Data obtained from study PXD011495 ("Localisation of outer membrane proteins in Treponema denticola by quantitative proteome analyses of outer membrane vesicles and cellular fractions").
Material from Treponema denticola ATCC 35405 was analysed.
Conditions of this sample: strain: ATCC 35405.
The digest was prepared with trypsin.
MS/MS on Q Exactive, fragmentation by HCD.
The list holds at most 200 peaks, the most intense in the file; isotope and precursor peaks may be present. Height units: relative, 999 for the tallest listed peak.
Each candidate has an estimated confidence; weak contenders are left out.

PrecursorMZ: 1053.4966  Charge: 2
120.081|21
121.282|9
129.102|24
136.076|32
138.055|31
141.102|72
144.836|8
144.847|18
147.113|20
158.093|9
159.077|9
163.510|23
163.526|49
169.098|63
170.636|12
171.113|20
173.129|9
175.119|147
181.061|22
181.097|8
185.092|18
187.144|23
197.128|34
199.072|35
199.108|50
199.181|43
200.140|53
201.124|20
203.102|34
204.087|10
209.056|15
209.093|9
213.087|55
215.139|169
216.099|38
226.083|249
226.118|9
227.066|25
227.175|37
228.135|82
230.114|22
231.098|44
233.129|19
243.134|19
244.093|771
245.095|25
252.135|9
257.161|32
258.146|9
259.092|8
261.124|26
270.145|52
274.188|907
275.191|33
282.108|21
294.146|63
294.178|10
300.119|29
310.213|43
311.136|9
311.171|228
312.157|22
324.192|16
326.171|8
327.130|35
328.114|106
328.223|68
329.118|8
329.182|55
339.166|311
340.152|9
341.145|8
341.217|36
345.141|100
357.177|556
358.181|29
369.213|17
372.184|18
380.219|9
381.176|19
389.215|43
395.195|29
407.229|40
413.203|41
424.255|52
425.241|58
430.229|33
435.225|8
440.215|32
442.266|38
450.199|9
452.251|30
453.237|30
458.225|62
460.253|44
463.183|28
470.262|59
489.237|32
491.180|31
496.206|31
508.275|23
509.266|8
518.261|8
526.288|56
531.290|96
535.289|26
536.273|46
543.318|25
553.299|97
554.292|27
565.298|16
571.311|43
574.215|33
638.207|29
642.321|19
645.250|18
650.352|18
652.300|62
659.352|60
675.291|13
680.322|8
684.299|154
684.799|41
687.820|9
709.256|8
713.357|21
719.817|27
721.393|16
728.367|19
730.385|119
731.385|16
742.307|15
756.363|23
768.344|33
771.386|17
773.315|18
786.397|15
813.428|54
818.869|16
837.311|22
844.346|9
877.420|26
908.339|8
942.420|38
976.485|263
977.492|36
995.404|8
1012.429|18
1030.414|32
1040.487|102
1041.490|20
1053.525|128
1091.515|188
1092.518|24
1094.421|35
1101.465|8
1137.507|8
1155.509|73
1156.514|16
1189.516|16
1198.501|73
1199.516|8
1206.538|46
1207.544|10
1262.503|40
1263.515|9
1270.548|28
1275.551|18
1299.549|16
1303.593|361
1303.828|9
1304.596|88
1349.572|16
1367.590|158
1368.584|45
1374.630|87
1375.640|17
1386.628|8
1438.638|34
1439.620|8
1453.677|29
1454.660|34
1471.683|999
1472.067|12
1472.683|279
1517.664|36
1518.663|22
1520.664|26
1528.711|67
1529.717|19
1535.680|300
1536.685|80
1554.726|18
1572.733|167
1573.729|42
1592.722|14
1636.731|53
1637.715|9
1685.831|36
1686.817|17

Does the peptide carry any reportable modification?
Yes, oxidation on M12.

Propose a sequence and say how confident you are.
ENLLTPAPDDYM(ox)AQAADVR
Certainty: 99%

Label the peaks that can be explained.
136.076: Y immonium, 141.102: int PA-CO, 158.093: y1-NH3, 169.098: int PA, 171.113: int TP-CO, 175.119: y1, 181.097: int TP-H2O, 185.092: int PD-CO, 187.144: int LT-CO, 197.128: int LT-H2O, 199.108: int TP, 199.181: int LL-CO, 200.140: int NL-CO, 213.087: int PD, 215.139: int LT, 216.099: a2, 226.083: b2-H2O, 227.066: b2-NH3, 227.175: int LL, 228.135: int NL, 244.093: b2, 245.095: b2 iso1, 252.135: int TPA-H2O, 257.161: y2-NH3, 270.145: int TPA, 274.188: y2, 275.191: y2 iso1, 310.213: int LLT-H2O, 328.114: int PDD, 328.223: int LLT, 329.118: int PDD iso1, 329.182: a3, 339.166: b3-H2O, 340.152: b3-NH3, 341.217: int NLL, 357.177: b3, 358.181: b3 iso1, 372.184: y3-NH3, 381.176: int PAPD, 389.215: y3, 442.266: a4, 452.251: b4-H2O, 453.237: b4-NH3, 460.253: y4, 470.262: b4, 491.180: int PDDY, 496.206: int PAPDD, 531.290: y5, 543.318: a5, 553.299: b5-H2O, 571.311: b5, 642.321: y6-NH3, 650.352: b6-H2O, 652.300: y12-CH4SO++, 659.352: y6, 675.291: y12-H2O++, 684.299: y12++, 684.799: y12++ iso1, 687.820: y13-CH4SO++, 709.256: int PDDYM(ox)A, 713.357: y7-NH3, 719.817: y13++, 721.393: b7-H2O, 730.385: y7, 731.385: y7 iso1, 768.344: y14++, 813.428: y8-CH4SO, 818.869: y15++, 877.420: y8, 976.485: y9-CH4SO, 977.492: y9-CH4SO iso1, 1040.487: y9, 1041.490: y9 iso1, 1091.515: y10-CH4SO, 1092.518: y10-CH4SO iso1, 1137.507: y10-H2O, 1155.509: y10, 1156.514: y10 iso1, 1206.538: y11-CH4SO, 1207.544: y11-CH4SO iso1, 1270.548: y11, 1303.593: y12-CH4SO, 1304.596: y12-CH4SO iso1, 1349.572: y12-H2O, 1367.590: y12, 1368.584: y12 iso1, 1374.630: y13-CH4SO, 1375.640: y13-CH4SO iso1, 1438.638: y13, 1471.683: y14-CH4SO, 1472.683: y14-CH4SO iso1, 1517.664: y14-H2O, 1518.663: y14-H2O iso1, 1535.680: y14, 1536.685: y14 iso1, 1572.733: y15-CH4SO, 1573.729: y15-CH4SO iso1, 1636.731: y15

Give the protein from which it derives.
Uncharacterized protein (TDE_1247, Q73NA8), residues 8 to 26.

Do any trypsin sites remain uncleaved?
None present.

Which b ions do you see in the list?
b2, b3, b4 and b5.

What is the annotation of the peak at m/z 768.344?
You are looking at y14++ at m/z 768.344, which corresponds to the last 14 residues (PAPDDYMAQAADVR), charge 2+.